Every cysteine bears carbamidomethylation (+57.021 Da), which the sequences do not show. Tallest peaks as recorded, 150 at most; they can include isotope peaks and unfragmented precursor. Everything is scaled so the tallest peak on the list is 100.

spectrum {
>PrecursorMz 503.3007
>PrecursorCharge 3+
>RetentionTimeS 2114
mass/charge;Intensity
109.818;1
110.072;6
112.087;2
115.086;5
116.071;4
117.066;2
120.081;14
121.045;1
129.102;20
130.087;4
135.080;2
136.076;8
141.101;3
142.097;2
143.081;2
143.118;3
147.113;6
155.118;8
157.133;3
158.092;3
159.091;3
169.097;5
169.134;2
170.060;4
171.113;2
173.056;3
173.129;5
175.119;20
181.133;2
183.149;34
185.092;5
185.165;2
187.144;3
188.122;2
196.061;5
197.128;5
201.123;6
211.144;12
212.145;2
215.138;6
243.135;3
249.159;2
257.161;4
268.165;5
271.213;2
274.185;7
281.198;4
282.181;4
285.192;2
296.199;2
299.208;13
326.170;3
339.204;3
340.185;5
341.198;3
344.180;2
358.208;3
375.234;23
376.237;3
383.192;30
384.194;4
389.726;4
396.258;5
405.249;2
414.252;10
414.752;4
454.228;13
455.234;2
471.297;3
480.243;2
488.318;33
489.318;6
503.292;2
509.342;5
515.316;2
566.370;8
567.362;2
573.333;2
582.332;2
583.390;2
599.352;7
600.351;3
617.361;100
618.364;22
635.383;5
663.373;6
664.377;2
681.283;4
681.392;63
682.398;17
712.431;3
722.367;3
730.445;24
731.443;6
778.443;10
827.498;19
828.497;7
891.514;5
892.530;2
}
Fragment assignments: 175.119 (y1), 274.185 (y2), 375.234 (y3), 188.122 (y3^2), 488.318 (y4), 617.361 (y5), 730.445 (y6), 827.498 (y7), 414.252 (y7^2), 299.208 (b3), 396.258 (b4), 509.342 (b5), 566.370 (b6), 681.392 (b7), 341.198 (b7^2), 778.443 (b8), 389.726 (b8^2), 158.092 (y1-NH3), 257.161 (y2-NH3), 358.208 (y3-NH3), 471.297 (y4-NH3), 599.352 (y5-H2O), 712.431 (y6-H2O), 405.249 (y7-H2O^2), 211.144 (b2-NH3), 281.198 (b3-H2O), 282.181 (b3-NH3), 141.101 (b3-H2O^2), 271.213 (a3), 143.118 (internal VA-CO), 169.097 (internal AP), 171.113 (internal VA), 173.056 (internal GD), 173.129 (internal TV-CO), 187.144 (internal IT-CO), 197.128 (internal IT-H2O), 201.123 (internal TV), 215.138 (internal IT), 243.135 (internal IE), 268.165 (internal VAP), 326.170 (internal DPI), 339.204 (internal APLG), 340.185 (internal PIE), 344.180 (internal EIT), 383.192 (internal PLGD), 480.243 (internal PLGDP), 112.087 (immonium R-NH3), 212.145 (b2-NH3 13C), 376.237 (y3 13C), 384.194 (internal PLGD 13C), 414.752 (y7^2 13C), 489.318 (y4 13C), 600.351 (y5-H2O 13C), 618.364 (y5 13C), 682.398 (b7 13C), 731.443 (y6 13C), 828.497 (y7 13C)
Assignment: KVAPLGDPIEITVR 99%
Formula: C68H118N18O20
Intensity explained: 73%
Bonds covered: 11 of 13
Order not shown by the fragments: K1-A3

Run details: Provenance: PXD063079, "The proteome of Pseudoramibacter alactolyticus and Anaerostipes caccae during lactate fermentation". Species listed for the study: Anaerostipes caccae and Pseudoramibacter alactolyticus. Recorded for this sample: material: cells; time: mid-exponential phase. enzyme=trypsin. Tandem mass spectra were obtained on Q Exactive by means of HCD fragmentation.